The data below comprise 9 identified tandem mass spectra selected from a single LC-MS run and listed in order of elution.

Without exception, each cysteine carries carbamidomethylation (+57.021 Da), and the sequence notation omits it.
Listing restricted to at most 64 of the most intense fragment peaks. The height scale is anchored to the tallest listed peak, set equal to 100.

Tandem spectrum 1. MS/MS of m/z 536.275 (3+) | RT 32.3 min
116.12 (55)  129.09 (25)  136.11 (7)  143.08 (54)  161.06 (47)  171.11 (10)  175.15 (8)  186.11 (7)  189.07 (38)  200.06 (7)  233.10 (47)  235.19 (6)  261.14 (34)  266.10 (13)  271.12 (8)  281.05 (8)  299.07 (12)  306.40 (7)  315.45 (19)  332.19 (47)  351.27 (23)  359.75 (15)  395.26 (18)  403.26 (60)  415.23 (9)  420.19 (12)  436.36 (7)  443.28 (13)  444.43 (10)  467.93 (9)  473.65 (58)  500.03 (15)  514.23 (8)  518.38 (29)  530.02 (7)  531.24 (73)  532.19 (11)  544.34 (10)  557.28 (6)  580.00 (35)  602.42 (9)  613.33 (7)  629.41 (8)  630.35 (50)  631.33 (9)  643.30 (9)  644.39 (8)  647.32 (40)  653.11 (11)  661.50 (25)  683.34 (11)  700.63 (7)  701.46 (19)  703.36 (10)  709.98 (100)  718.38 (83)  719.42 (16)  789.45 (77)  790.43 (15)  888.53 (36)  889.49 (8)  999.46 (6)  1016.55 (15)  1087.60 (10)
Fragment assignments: {"332.19": "y3 +GKK", "403.26": "y4 +A", "518.38": "y5 +D", "647.32": "y6 +E", "718.38": "y7 +A", "359.75": "y7(2+)", "789.45": "y8 +A", "395.26": "y8(2+)", "888.53": "y9 +V", "1016.55": "y10 +Q", "1087.60": "y11 +A", "544.34": "y11(2+)", "580.00": "y12(2+) +A", "661.50": "y13(2+) +Y", "709.98": "y14(2+) +P", "473.65": "y14(3+)", "189.07": "b2 +ST", "889.49": "b9", "129.09": "y1-H2O", "630.35": "y6-NH3", "999.46": "y10-NH3", "171.11": "b2-H2O", "161.06": "a2", "629.41": "b13-H2O(2+) or y6-H2O", "136.11": "Y immonium", "631.33": "y6-NH3 13C", "790.43": "y8 13C"}
Suggested sequence: STPYAAQVAAEDAGKK
Probability: 0.99
Alternatives: nothing close

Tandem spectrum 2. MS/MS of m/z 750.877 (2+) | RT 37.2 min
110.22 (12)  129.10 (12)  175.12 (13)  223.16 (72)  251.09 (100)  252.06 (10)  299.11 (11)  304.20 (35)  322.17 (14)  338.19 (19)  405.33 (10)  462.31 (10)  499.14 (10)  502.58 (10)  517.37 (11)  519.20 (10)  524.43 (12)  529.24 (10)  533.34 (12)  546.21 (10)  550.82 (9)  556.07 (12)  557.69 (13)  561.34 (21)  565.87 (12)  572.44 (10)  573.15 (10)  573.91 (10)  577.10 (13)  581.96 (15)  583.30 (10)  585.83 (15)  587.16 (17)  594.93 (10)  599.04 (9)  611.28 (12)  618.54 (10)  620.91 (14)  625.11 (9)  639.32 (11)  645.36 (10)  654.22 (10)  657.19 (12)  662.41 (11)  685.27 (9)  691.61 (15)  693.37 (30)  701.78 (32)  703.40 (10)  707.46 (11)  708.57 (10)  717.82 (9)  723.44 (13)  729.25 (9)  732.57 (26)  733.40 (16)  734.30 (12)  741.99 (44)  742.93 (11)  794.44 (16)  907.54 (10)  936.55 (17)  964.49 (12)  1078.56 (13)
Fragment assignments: {"175.12": "y1 +R", "338.19": "y2 +Y", "693.37": "y5 +PEE", "794.44": "y6 +T", "907.54": "y7 +L", "964.49": "y8 +G", "1078.56": "y9 +N", "251.09": "b2 +HL", "322.17": "b3 +A", "707.46": "b7", "304.20": "b3-H2O", "405.33": "b4-H2O", "519.20": "b5-H2O", "223.16": "a2", "741.99": "prec-H2O(2+)"}
Suggested sequence: HLATNGLTPEEYR
Probability: 0.99
Alternatives: nothing close

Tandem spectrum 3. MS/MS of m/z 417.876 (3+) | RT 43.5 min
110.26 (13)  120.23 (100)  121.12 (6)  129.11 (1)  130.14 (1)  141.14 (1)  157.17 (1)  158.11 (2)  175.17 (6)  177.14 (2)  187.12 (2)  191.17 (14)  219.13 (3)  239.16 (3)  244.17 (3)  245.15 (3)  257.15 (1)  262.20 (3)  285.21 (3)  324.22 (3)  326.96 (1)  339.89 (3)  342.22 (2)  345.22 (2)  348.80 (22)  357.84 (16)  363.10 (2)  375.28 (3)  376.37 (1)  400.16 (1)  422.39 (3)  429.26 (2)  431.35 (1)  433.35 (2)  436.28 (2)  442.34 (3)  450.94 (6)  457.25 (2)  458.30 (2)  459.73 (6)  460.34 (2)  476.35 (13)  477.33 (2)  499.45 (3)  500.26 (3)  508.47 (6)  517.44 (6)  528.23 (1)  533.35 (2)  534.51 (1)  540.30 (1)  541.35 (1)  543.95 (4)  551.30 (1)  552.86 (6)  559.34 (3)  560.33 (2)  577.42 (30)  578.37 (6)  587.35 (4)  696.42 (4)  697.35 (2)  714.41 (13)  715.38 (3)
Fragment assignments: {"175.17": "y1 +R", "262.20": "y2 +S", "375.28": "y3 +L", "476.35": "y4 +T", "577.42": "y5 +T", "714.41": "y6 +H", "357.84": "y6(2+)", "517.44": "y9(2+) +DGF", "552.86": "y10(2+) +A", "219.13": "b2 +FA", "158.11": "y1-NH3", "244.17": "y2-H2O", "696.42": "y6-H2O", "348.80": "y6-H2O(2+)", "191.17": "a2", "120.23": "F immonium", "376.37": "y3 13C", "477.33": "y4 13C", "578.37": "y5 13C", "697.35": "y6-H2O 13C", "715.38": "y6 13C"}
Suggested sequence: FADGFHTTLSR
Probability: 0.99
Alternatives: nothing close

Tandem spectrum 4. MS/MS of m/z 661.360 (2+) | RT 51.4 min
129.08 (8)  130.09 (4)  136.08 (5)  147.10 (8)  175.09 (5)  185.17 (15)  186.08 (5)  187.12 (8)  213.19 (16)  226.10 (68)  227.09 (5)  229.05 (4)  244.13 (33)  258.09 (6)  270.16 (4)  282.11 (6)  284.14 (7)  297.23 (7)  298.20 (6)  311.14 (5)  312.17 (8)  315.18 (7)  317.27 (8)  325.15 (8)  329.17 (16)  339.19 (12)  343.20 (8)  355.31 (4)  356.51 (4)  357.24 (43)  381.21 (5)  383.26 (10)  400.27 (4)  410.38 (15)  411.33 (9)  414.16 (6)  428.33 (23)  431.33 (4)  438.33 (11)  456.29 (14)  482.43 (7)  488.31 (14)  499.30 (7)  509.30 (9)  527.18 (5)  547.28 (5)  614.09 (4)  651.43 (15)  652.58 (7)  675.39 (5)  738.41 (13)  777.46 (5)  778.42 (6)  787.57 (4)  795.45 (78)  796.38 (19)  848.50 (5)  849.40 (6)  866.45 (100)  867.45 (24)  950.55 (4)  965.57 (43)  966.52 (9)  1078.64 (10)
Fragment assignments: {"147.10": "y1 +K", "317.27": "y3 +GL", "431.33": "y4 +N", "488.31": "y5 +G", "651.43": "y6 +Y", "738.41": "y7 +S", "795.45": "y8 +G", "866.45": "y9 +A", "965.57": "y10 +V", "1078.64": "y11 +L", "244.13": "b3 +GSV", "357.24": "b4 +L", "456.29": "b5 +V", "129.08": "y1-H2O", "777.46": "y8-H2O", "778.42": "y8-NH3", "848.50": "y9-H2O", "849.40": "y9-NH3", "226.10": "b3-H2O", "339.19": "b4-H2O", "438.33": "b5-H2O", "509.30": "b6-H2O", "329.17": "a4", "428.33": "a5", "499.30": "a6", "136.08": "Y immonium", "652.58": "y6 13C", "796.38": "y8 13C", "867.45": "y9 13C", "966.52": "y10 13C"}
Suggested sequence: GSVLVAGSYGNGLK
Probability: 0.99
Alternatives: nothing close

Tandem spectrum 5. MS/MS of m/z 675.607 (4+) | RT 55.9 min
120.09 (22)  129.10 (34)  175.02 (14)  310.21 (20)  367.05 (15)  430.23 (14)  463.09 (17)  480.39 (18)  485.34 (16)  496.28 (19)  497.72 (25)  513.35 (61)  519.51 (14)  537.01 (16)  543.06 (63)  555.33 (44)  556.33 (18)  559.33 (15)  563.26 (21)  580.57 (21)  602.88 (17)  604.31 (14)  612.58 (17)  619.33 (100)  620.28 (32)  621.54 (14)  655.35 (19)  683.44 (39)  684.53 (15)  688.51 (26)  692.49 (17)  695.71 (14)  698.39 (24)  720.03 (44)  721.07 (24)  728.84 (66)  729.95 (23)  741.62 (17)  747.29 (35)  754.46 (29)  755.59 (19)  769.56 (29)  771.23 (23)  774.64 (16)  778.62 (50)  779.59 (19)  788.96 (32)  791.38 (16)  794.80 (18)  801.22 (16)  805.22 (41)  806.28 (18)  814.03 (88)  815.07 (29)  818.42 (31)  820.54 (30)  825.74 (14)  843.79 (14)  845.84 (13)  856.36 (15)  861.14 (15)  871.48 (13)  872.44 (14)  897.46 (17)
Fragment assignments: {"175.02": "y1 +R", "619.33": "y5", "310.21": "y5(2+)", "747.29": "y6 +Q", "818.42": "y7 +A", "683.44": "b7", "754.46": "b8 +A", "728.84": "b15(2+)", "778.62": "b16(2+) +V", "814.03": "b17(2+) +A", "543.06": "b17(3+)", "871.48": "y8-H2O", "872.44": "y8-NH3", "720.03": "b15-H2O(2+)", "769.56": "b16-H2O(2+)", "620.28": "y5 13C", "684.53": "b7 13C"}
Suggested sequence: KVEAALAAGDKETATVALAAAQPEM[Oxidation]AR
Probability: 0.99
Alternatives: nothing close

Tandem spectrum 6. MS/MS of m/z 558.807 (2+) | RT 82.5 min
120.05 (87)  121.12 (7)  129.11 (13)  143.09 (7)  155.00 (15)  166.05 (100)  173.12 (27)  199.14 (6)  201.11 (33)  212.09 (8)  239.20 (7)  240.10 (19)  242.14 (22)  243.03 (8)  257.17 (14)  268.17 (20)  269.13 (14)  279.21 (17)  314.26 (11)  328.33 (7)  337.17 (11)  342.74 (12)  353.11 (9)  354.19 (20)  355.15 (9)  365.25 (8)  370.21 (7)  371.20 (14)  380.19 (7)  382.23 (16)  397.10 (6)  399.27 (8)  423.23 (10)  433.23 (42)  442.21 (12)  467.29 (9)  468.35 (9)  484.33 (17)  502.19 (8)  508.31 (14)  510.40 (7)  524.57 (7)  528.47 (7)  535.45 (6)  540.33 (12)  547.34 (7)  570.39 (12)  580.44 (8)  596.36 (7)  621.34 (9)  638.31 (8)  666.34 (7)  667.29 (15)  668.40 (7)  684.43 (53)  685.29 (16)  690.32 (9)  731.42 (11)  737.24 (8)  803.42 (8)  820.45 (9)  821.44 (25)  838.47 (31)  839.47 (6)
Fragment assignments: {"166.05": "y1 +F", "279.21": "y2 +I", "433.23": "y4 +PG", "547.34": "y5 +N", "803.42": "y7 +QQ", "201.11": "b2 +SL", "314.26": "b3 +I", "442.21": "b4 +Q", "570.39": "b5 +Q", "684.43": "b6 +N", "838.47": "b8 +PG", "666.34": "b6-H2O", "667.29": "b6-NH3", "820.45": "b8-H2O", "821.44": "b8-NH3", "173.12": "a2", "120.05": "F immonium", "668.40": "b6-NH3 13C", "685.29": "b6 13C", "839.47": "b8 13C"}
Suggested sequence: SLIQQNPGIF
Probability: 0.99
Alternatives: nothing close

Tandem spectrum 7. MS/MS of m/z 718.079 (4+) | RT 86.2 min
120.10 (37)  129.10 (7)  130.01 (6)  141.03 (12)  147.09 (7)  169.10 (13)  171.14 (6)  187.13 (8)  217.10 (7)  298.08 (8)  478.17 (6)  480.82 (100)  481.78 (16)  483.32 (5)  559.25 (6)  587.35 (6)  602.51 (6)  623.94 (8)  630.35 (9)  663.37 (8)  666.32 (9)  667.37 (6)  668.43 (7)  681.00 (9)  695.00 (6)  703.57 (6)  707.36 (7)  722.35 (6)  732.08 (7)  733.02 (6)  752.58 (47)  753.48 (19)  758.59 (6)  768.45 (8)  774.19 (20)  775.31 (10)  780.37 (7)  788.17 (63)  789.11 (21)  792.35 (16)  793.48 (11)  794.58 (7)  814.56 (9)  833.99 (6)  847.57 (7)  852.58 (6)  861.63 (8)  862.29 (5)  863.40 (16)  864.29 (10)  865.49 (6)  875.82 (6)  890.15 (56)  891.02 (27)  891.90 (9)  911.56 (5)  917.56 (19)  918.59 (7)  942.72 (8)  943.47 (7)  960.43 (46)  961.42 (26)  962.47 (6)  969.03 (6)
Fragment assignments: {"147.09": "y1 +K", "478.17": "y4 +AME", "663.37": "y6 +NA", "792.35": "y7 +E", "863.40": "y8 +A", "960.43": "y9 +P", "480.82": "y9(2+)", "780.37": "b7", "917.56": "b8 +H", "695.00": "b12(2+)", "752.58": "b13(2+) +D", "788.17": "b14(2+) +A", "861.63": "b15(2+) +F", "890.15": "b16(2+) +G", "129.10": "y1-H2O", "217.10": "a2", "120.10": "F immonium", "864.29": "y8 13C", "918.59": "b8 13C", "961.42": "y9 13C"}
Suggested sequence: MIGHEVLHPMGWDAFGMPAENAAMEK
Probability: 0.99
Alternatives: nothing close

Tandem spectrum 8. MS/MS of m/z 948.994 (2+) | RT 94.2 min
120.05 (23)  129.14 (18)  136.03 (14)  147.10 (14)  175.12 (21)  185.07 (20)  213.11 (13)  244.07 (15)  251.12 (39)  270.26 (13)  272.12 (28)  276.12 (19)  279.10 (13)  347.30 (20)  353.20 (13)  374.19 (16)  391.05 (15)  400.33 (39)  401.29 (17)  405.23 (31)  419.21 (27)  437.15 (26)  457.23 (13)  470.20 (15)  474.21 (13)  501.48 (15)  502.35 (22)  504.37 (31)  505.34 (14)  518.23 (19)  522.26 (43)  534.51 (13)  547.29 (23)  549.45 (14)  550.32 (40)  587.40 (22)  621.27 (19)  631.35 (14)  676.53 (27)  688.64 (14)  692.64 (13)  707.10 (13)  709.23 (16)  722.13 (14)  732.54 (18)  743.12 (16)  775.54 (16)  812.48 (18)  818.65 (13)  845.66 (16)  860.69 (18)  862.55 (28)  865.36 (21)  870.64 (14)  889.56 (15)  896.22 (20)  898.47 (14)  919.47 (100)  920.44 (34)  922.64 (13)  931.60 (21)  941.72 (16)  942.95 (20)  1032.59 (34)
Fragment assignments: {"175.12": "y1 +R", "276.12": "y2 +T", "405.23": "y3 +E", "504.37": "y4 +V", "775.54": "y7 +VTA", "862.55": "y8 +S", "919.47": "y9 +G", "1032.59": "y10 +I", "279.10": "b2 +MF", "437.15": "b4 +TG", "550.32": "b5 +I", "865.36": "b8 +VTD", "419.21": "b4-H2O", "631.35": "b6-H2O", "251.12": "a2", "522.26": "a5", "621.27": "a6", "120.05": "F immonium", "505.34": "y4 13C", "920.44": "y9 13C"}
Suggested sequence: MFTGIVTDIGSVTAVETR
Probability: 0.99
Alternatives: nothing close

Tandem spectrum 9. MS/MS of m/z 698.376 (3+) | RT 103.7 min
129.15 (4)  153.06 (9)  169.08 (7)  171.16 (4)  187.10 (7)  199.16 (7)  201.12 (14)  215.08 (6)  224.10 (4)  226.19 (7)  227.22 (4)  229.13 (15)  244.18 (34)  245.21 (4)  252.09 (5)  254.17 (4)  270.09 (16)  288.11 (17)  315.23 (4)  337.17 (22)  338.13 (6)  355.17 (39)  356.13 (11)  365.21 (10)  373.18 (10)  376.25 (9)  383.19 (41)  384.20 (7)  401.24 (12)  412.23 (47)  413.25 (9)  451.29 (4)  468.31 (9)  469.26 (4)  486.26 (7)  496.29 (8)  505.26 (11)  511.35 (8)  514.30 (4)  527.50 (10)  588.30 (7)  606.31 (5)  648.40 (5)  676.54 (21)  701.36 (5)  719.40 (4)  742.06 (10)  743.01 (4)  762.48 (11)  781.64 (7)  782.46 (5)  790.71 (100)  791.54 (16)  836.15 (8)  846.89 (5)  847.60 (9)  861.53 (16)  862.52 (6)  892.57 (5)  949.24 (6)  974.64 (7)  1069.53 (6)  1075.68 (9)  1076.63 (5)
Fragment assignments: {"244.18": "y2 +PK", "315.23": "y3 +A", "412.23": "y4 +P", "511.35": "y5 +V", "648.40": "y6 +H", "762.48": "y7 +N", "861.53": "y8 +V", "974.64": "y9 +I", "1075.68": "y10 +T", "676.54": "y12(2+) +FE", "742.06": "y13(2+) +M", "790.71": "y14(2+) +P", "527.50": "y14(3+)", "846.89": "y15(2+) +I", "187.10": "b2 +EG", "288.11": "b3 +T", "401.24": "b4 +L", "201.12": "b4(2+)", "514.30": "b5 +I", "129.15": "y1-H2O", "226.19": "y2-H2O", "169.08": "b2-H2O", "270.09": "b3-H2O", "383.19": "b4-H2O", "496.29": "b5-H2O", "384.20": "b4-H2O 13C", "413.25": "y4 13C", "862.52": "y8 13C", "1076.63": "y10 13C"}
Suggested sequence: EGTLIPMFETIVNHVPAPK
Probability: 0.99
Alternatives: nothing close

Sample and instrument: Organisms in this study: Rhizobium sp. Leaf68 and Sphingomonas sp. Leaf257. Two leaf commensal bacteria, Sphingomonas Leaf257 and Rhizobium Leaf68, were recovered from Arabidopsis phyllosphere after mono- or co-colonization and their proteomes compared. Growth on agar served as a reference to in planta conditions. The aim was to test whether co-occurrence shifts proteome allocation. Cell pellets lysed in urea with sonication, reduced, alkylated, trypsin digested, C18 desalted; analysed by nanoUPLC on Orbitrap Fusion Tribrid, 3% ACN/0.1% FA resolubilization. The protease used was trypsin. Mass spectrometer: Orbitrap Fusion. Fragmentation method: HCD. Fragment tolerance: 0.5 m/z.